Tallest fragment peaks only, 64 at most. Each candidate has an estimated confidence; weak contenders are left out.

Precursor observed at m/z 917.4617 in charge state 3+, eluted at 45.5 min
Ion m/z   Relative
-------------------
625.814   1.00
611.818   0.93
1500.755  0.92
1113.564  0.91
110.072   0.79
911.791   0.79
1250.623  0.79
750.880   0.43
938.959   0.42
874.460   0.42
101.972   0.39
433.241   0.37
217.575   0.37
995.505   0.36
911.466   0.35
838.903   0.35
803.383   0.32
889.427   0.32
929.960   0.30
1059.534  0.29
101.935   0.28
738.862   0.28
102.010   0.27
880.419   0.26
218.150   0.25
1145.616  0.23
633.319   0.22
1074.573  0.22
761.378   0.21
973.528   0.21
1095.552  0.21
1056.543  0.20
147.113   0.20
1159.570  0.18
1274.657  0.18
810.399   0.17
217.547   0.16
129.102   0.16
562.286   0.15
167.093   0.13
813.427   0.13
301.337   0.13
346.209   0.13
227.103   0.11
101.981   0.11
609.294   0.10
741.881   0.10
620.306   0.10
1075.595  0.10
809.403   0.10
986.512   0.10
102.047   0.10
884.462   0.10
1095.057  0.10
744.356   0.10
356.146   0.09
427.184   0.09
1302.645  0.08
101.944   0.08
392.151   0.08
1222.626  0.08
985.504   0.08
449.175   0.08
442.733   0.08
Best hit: RALSQAGEATAGHPEEATVIQAESQAK (prob. 0.99)
PTMs: none; Elemental formula: C114H188N36O43; Calculated mass: 2749.3631 Da; Precursor mass error: +0.1 ppm; Backbone bonds with an ion: 18 of 26; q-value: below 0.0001; Taxon: Mus musculus; Neutral mass: 2749.363 Da
Explained peaks: 110.072: H immonium, 129.102: y1-H2O+, 147.113: y1+, 218.150: y2+, 227.103: int. PE, 346.209: y3+, 356.146: int. PEE, 427.184: int. PEEA, 433.241: y4+, 442.733: b9++, 562.286: y5+, 625.814: b13++, 633.319: y6+, 738.862: b15++, 741.881: y14-H2O++, 744.356: y7-NH3+, 750.880: y14++, 761.378: y7+, 803.383: b16++, 810.399: y15-H2O++, 813.427: b8+, 838.903: b17++, 874.460: y8+, 880.419: b18-H2O++, 884.462: b9+, 889.427: b18++, 911.466: p-H2O+++, 911.791: p-NH3+++, 929.960: b19-H2O++, 938.959: b19++, 973.528: y9+, 985.504: b10+, 995.505: b20++, 1056.543: b11+, 1059.534: b21++, 1074.573: y10+, 1095.057: b22++, 1095.552: b12-H2O+, 1113.564: b12+, 1145.616: y11+, 1159.570: b23++, 1222.626: a13+, 1250.623: b13+, 1274.657: y12+, 1302.645: b26++, 1500.755: y14+

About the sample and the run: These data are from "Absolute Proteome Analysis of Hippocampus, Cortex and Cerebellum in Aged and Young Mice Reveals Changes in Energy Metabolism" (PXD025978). The sample was sourced from Mus musculus. Sample conditions: strain: C57BL/10J; extract: SDS lysate, MED FASP LysC and trypsin digest. Cleaved with trypsin. Instrument: Q Exactive HF; fragmentation: HCD.